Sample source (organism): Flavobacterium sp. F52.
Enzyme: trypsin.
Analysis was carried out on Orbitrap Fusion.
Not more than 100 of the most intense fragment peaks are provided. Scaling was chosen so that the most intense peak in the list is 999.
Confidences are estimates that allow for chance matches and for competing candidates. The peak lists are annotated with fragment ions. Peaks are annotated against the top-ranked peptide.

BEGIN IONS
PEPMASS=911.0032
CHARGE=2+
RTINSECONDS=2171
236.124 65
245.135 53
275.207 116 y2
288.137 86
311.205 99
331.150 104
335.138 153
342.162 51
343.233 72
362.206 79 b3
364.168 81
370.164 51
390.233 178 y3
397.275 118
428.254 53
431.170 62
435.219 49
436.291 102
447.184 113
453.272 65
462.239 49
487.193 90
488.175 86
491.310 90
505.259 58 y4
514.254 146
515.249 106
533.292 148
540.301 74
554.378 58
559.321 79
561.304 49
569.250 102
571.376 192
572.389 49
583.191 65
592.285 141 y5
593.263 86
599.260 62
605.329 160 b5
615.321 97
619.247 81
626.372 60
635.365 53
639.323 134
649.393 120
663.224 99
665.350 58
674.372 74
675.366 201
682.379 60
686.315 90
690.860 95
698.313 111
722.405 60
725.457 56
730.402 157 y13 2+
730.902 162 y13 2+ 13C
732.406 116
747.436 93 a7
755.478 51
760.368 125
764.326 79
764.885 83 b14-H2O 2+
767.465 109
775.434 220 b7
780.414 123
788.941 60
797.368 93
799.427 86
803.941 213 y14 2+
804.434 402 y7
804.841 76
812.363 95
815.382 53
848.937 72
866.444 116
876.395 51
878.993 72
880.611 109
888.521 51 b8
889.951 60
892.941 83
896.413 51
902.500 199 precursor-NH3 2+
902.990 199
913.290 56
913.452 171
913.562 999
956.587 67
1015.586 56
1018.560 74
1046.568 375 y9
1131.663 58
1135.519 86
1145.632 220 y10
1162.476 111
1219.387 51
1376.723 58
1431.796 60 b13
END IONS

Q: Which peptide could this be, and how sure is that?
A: TIFKDAVIEIVSDDKK
Posterior probability: 99%

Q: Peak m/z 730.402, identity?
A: At m/z 730.402: y13 2+, corresponding to the last 13 residues (KDAVIEIVSDDKK), charge 2+.